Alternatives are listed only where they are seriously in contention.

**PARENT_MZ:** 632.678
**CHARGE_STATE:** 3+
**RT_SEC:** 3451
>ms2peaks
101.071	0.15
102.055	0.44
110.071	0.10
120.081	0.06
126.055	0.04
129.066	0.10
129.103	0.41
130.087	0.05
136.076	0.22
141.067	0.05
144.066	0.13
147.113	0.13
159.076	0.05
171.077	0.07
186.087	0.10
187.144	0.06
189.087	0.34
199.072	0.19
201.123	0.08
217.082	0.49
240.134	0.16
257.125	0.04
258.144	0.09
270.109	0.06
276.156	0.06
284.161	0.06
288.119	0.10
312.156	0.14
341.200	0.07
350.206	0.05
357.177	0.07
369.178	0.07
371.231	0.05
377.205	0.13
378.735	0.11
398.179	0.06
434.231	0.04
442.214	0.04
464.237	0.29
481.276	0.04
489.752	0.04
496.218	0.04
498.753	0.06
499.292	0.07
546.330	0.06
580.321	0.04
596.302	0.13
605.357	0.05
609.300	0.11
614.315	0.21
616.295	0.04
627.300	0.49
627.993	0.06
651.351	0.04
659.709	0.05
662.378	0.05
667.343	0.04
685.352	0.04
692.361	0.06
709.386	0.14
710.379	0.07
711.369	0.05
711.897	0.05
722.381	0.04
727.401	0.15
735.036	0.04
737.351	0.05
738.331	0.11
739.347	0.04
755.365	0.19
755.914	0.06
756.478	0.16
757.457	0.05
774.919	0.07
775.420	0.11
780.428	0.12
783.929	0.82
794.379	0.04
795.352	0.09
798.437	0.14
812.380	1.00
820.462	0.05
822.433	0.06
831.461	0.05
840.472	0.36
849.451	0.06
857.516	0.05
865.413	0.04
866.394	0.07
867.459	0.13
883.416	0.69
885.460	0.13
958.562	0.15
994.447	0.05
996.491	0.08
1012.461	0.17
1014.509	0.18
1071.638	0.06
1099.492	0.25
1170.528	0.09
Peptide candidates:
  DTIGSVDHITTPLAEKAK, near certain
Mods: none
Chemical formula: C82H138N22O29
Monoisotopic mass: 1895.0000 Da
Matched intensity: 34%
Bonds covered: 11 of 17
Observed mass: 1895.012 Da
Order taken from the database: D1-T2, G4-S5, D7-H8, P12-L13, E15-A17
Ions assigned: 102.055 (Imm-E) | 110.071 (Imm-H) | 129.103 (y1-18) | 130.087 (y1-17) | 147.113 (y1) | 189.087 (a2) | 199.072 (b2-18) | 201.123 (y2-17) | 217.082 (b2) | 312.156 (b3-18) | 369.178 (b4-18) | 378.735 (y7^2) | 546.330 (y5) | 662.378 (y12^2) | 711.369 (b14^2) | 711.897 (y13^2) | 774.919 (y15-18^2) | 775.420 (y15-17^2) | 783.929 (y15^2) | 831.461 (y16-18^2) | 840.472 (y16^2) | 857.516 (y8) | 958.562 (y9) | 1071.638 (y10)
Likely co-fragmented peptide: EKLQDIASEAGQYSTEK, 3+, precursor 632.98. Ions: 258.144 (b2) | 276.156 (y2) | 371.231 (b3) | 377.205 (y3) | 464.237 (y4) | 499.292 (b4) | 614.315 (b5) | 627.300 (y5) | 727.401 (b6) | 755.365 (y6) | 798.437 (b7) | 812.380 (y7) | 883.416 (y8) | 1012.461 (y9) | 1014.509 (b9) | 1099.492 (y10) | 1170.528 (y11)

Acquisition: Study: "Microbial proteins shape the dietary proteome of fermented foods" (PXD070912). Conditions of this sample: material: tempeh; extract: SDS lysate, S-Trap tryptic peptides. Proteins were cut into peptides with trypsin. Data were collected with HCD fragmentation on Orbitrap Exploris 480.